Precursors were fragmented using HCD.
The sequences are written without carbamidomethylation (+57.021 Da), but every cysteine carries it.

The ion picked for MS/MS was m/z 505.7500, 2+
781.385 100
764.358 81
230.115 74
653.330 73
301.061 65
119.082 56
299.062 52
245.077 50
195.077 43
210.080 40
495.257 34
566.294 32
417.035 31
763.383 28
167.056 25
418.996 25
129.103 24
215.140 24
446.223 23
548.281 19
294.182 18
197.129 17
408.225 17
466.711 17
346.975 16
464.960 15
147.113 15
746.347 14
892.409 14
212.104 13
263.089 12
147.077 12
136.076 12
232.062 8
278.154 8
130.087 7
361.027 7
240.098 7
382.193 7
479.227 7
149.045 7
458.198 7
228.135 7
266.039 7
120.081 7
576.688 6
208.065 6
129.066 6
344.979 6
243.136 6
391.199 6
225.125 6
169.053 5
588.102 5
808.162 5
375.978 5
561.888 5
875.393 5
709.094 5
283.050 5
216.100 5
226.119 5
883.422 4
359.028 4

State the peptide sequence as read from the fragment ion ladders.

Precursor m/z 505.7500, charge 2+, neutral mass 1009.485 Da.

Stepping through the y ions from the C-terminus, beginning from water plus a proton (19.018):
y1 147.113: +128.095 = K
y2 294.182: +147.069 = F
y3 408.225: +114.043 = N
y4 495.257: +87.032 = S
y5 566.294: +71.037 = A
y6 653.330: +87.036 = S
y7 781.385: +128.055 = Q
What remains between the final y ion and the whole peptide (MH+)? 229.11 = a mass that would fit Q + T

The steps fix <229.11>QSASNFK, where a mass stands for residues that they leave open.

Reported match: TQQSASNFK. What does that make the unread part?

Gap 229.11 -> TQ (229.106)
The whole peptide comes to 1009.483 Da, against 1009.485 measured.

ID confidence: very high
Marked peaks: y1 at 147.113, y2 at 294.182, y3 at 408.225, y4 at 495.257, y5 at 566.294, y6 at 653.330, y7 at 781.385, y7 2+ at 391.199, b2 at 230.115, y1-H2O at 129.103, y1-NH3 at 130.087, y5-H2O at 548.281, y7-H2O at 763.383, y7-NH3 at 764.358, y7-H2O 2+ at 382.193, y8-H2O 2+ at 446.223, b2-H2O at 212.104, int. QS at 216.100, imm F at 120.081